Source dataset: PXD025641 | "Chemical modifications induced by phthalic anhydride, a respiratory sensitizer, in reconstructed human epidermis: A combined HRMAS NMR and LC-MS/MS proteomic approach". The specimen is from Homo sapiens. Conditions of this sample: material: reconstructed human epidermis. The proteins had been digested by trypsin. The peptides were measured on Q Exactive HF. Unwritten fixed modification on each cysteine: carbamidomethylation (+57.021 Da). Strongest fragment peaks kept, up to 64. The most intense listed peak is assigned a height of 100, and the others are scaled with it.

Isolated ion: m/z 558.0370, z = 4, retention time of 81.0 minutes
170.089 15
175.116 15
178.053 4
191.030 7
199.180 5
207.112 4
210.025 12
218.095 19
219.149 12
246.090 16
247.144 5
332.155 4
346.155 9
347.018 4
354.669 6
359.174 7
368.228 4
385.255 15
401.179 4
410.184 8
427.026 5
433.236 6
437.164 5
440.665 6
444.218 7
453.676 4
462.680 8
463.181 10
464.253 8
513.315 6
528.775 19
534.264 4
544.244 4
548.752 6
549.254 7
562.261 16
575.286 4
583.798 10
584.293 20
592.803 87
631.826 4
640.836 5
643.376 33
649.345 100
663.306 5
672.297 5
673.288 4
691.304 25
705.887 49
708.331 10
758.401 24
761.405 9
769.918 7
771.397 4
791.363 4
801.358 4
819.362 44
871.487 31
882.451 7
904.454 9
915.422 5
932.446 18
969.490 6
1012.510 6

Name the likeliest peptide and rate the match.
FREEEQLLQEREEQPLR (confident)

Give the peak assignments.
ion	m/z
y1	175.116
b5^2	346.155
y3-17	368.228
y3	385.255
b6-18^2	401.179
b6^2	410.184
y10^3	433.236
y7^2	464.253
y4	513.315
y8^2	528.775
a4	534.264
b4	562.261
y9-18^2	583.798
y9-17^2	584.293
y9^2	592.803
y10-17^2	640.836
y10^2	649.345
a5	663.306
b5-18	673.288
b5	691.304
y11^2	705.887
y12-17^2	761.405
y12^2	769.918
y6	771.397
a6	791.363
b6-18	801.358
b6	819.362
a7	904.454
b7-17	915.422
b7	932.446